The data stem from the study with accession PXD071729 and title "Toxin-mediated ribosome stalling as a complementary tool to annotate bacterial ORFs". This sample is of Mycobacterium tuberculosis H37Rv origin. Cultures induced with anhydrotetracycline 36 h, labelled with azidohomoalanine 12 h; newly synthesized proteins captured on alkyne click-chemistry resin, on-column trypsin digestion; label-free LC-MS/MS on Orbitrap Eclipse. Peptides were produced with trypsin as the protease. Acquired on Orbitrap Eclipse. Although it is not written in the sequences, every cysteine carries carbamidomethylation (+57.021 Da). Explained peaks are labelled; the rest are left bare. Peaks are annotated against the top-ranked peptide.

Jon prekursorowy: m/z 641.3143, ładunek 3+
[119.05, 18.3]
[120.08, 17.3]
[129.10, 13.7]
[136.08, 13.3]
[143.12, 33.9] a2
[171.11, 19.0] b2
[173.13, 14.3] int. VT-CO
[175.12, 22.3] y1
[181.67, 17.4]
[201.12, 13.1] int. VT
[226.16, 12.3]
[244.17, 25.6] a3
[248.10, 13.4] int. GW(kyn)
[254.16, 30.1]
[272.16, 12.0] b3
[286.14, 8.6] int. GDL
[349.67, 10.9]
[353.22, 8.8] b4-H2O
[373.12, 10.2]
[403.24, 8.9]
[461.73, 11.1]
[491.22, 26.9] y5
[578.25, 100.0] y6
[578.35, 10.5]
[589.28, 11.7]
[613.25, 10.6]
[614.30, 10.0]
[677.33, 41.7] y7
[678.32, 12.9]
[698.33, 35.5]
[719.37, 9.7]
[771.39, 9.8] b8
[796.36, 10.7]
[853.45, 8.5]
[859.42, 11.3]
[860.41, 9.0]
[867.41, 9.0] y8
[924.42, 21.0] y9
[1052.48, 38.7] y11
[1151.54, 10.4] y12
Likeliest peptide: AVTVDGDLVGAGW(kyn)VSGGSDR (very likely)
PTMs: oxidation to kynurenine on W13 | Molecular formula: C80H128N24O31 | Precursor error: +1.7 ppm | Explained intensity: 59% | Backbone bonds with an ion: 10 of 19 | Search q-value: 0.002 | Source protein: Chromosome partition protein Smc (smc, P9WGF3) | Protein's organism: Mycobacterium tuberculosis | Neutral mass: 1920.921 Da | Order not fixed by the main ion series: A1-V2, V4-L8, G10-A11, G16-D19